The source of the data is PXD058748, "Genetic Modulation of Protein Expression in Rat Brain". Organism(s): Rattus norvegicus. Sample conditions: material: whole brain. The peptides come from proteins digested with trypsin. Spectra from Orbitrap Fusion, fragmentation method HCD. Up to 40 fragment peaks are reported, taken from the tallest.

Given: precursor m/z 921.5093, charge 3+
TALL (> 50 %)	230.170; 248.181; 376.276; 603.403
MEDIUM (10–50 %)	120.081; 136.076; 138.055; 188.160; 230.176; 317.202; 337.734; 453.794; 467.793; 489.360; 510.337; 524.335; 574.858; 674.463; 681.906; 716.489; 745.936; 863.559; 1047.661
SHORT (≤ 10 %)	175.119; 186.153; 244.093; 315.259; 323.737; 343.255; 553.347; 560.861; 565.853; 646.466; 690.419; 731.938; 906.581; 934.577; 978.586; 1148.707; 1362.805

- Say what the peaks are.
  F immonium 120.08; Y immonium 136.08; whole tag 230.17; int. DQ 244.09; b1 317.20; b2(2+) 337.73; y1 376.28; b4(2+) 467.79; y2 489.36; b5(2+) 524.34; b6-H2O(2+) 565.85; b6(2+) 574.86; y3 603.40; a2 646.47; b2 674.46; b8(2+) 681.91; y4 716.49; b9(2+) 745.94; y5 863.56; a4 906.58; b4 934.58; y6 978.59; b5 1047.66; b6 1148.71; b8 1362.81

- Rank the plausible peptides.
  (tmt)-SK(tmt)PYLTVDQM(ox)M(ox)DFINLK(tmt)
Conf.: 0.99